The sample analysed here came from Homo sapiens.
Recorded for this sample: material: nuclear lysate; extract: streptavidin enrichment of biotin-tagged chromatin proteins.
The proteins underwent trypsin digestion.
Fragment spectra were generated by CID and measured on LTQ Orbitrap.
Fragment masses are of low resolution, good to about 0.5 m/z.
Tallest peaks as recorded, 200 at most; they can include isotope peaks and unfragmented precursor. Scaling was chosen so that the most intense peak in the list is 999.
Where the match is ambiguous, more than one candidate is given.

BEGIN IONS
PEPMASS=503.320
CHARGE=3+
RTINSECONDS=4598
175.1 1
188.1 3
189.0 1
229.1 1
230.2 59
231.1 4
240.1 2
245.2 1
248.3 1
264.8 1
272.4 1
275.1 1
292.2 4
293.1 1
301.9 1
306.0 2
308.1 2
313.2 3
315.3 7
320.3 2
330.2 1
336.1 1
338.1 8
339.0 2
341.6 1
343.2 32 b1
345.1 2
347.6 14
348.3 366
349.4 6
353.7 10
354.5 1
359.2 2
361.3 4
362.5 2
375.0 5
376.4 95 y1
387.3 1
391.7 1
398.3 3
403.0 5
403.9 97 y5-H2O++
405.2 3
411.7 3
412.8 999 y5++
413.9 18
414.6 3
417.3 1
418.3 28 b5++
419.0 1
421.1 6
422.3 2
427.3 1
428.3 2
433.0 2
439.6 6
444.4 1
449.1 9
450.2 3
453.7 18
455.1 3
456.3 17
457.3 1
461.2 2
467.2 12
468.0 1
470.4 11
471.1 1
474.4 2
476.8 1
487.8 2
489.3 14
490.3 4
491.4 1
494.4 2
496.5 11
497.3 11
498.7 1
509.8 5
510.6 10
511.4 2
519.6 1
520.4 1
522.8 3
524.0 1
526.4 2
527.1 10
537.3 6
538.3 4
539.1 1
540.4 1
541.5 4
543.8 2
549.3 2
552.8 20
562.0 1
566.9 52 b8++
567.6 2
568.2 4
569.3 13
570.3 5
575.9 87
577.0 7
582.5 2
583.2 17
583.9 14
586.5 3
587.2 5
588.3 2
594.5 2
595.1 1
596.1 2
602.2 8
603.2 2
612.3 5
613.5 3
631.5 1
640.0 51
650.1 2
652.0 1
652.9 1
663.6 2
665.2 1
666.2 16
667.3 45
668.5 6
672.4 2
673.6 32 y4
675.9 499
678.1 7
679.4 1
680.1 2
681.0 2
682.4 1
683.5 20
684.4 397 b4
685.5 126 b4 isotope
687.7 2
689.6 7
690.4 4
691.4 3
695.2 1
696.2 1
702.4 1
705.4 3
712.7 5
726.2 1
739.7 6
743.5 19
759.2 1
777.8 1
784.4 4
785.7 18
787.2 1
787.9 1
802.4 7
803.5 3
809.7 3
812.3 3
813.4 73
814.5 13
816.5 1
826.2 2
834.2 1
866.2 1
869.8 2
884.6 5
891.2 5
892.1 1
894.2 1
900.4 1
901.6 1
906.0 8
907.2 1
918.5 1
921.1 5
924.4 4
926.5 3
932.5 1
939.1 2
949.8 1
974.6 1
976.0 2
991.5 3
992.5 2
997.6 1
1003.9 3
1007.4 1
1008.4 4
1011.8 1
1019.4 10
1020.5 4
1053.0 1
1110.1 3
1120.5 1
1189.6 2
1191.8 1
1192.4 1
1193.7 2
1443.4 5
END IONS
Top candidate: (tmt)-LLIDEAILK(tmt) with a sodium ion in place of a proton (+21.982 Da) (unlocalised), probability 0.90
Protein match: Serine--tRNA ligase, cytoplasmic (SARS1, P49591)
Residues: 108-116
Protein's organism: Homo sapiens
Observed mass: 1506.938 Da